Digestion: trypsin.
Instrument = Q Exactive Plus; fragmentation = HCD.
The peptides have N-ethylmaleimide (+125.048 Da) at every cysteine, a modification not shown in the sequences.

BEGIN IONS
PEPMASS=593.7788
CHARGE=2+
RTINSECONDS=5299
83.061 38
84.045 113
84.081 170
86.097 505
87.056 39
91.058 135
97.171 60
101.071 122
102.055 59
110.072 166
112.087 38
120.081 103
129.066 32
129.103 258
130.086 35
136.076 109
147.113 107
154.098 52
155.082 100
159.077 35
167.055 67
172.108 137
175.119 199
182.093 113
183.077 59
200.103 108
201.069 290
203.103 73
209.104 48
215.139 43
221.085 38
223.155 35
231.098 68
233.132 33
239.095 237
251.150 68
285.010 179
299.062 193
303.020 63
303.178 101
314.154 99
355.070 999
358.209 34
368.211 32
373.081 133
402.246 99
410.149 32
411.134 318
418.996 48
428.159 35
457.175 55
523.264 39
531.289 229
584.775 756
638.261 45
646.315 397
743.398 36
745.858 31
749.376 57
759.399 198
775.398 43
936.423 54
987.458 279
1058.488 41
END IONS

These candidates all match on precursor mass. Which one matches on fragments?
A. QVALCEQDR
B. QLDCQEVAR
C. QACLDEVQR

Answer: C (QACLDEVQR).

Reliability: 99%
Assignments:
m/z 175.119: y1
m/z 303.178: y2
m/z 402.246: y3
m/z 531.289: y4
m/z 646.315: y5
m/z 759.399: y6
m/z 987.458: y7
m/z 1058.488: y8
m/z 200.103: b2
m/z 428.159: b3
m/z 182.093: b2-H2O
m/z 183.077: b2-NH3
m/z 410.149: b3-H2O
m/z 411.134: b3-NH3
m/z 638.261: b5-H2O
m/z 101.071: a1
m/z 172.108: a2
m/z 584.775: parent-H2O++
m/z 457.175: internal CLD
m/z 84.045: Imm-E-H2O
m/z 86.097: Imm-L/I
m/z 102.055: Imm-E
m/z 112.087: Imm-R-NH3